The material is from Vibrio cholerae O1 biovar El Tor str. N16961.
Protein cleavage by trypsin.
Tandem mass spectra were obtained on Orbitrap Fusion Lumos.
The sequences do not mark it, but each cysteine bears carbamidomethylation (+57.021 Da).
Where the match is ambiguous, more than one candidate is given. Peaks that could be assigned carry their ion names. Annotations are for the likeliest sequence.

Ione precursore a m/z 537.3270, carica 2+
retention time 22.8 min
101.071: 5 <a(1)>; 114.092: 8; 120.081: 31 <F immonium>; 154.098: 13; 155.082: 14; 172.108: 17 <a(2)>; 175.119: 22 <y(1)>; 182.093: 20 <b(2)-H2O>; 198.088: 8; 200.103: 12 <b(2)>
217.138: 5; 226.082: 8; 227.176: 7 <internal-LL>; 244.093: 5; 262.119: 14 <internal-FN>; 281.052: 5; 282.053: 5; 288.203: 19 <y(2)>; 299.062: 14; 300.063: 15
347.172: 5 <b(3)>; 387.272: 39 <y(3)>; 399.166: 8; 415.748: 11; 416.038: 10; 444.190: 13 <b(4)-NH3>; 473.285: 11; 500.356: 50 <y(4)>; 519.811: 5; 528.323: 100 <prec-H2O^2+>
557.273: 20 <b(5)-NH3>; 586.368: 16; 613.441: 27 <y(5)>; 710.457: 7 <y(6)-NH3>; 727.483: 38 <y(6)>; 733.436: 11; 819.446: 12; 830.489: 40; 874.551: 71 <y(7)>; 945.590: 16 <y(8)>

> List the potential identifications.
QAFNLLVLR - 0.99